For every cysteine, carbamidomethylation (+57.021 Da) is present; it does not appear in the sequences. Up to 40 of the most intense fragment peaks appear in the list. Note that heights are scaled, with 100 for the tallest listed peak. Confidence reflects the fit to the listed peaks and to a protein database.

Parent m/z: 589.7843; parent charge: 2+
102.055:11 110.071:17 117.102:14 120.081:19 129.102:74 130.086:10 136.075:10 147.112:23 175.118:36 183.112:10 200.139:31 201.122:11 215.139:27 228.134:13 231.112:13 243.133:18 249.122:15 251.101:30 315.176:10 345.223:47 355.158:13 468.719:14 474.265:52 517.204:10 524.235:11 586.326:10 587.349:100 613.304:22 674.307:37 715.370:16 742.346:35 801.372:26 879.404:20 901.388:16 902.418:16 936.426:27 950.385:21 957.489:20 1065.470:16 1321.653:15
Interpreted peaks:
  102.055 Imm-E
  110.071 Imm-H
  120.081 Imm-F
  136.075 Imm-Y
  175.118 y1
  215.139 a2
  243.133 b2
  468.719 y7²⁺
  524.235 y8-H2O²⁺
  613.304 y4
  742.346 y5
  879.404 y6
  936.426 y7
  1065.470 y8
Putative peptide: IEGHEYQFR
Conf.: 99%
Mods: none
Molecular formula: C53H75N15O16
Calculated monoisotopic mass: 1177.5516 Da
Mass error: +2.1 ppm
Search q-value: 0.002
Organism: Mus musculus
Stretches of unproven order: Y6-F8

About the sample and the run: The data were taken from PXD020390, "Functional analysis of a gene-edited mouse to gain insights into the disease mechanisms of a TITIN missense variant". Sampled organism(s): Mus musculus. Heart proteins fractionated into myofilament and cytoplasmic fractions; digestion on S-Trap 96-well plates following the manufacturer's protocol; LC-MS/MS on a Q Exactive. Sample details: material: heart. Digested with trypsin. Instrument: Q Exactive.